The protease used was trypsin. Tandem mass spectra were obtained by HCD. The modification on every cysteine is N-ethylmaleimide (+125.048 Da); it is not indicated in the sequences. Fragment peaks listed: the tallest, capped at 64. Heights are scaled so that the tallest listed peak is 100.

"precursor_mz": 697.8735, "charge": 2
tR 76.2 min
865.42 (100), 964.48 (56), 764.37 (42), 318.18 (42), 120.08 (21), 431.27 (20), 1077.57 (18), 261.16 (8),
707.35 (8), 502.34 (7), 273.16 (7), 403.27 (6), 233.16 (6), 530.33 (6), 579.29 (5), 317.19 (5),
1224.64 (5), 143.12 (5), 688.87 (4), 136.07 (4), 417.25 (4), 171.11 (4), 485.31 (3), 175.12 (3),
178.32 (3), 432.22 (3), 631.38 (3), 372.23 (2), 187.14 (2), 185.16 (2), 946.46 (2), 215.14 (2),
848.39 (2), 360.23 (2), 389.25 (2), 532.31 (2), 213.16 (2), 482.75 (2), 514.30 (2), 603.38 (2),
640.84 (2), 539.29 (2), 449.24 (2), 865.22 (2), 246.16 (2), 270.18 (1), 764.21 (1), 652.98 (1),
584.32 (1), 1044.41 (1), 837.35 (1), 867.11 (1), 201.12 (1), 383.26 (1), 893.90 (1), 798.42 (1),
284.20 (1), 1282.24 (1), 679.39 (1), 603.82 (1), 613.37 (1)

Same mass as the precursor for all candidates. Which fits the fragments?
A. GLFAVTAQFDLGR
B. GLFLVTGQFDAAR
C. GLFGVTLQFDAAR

Result: B, GLFLVTGQFDAAR.

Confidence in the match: firm, 99%
Fragment matches: 175.12: y1, 246.16: y2, 317.19: y3, 432.22: y4, 579.29: y5, 707.35: y6, 764.37: y7, 865.42: y8, 964.48: y9, 482.75: y9++, 1077.57: y10, 539.29: y10++, 1224.64: y11, 171.11: b2, 318.18: b3, 431.27: b4, 530.33: b5, 631.38: b6, 848.39: y8-NH3, 603.82: y11-H2O++, 613.37: b6-H2O, 143.12: a2, 403.27: a4, 502.34: a5, 603.38: a6, 688.87: parent-H2O++, 185.16: internal LV-CO, 201.12: internal VT, 213.16: internal LV, 233.16: internal LF-CO, 261.16: internal LF, 360.23: internal FLV, 120.08: immonium F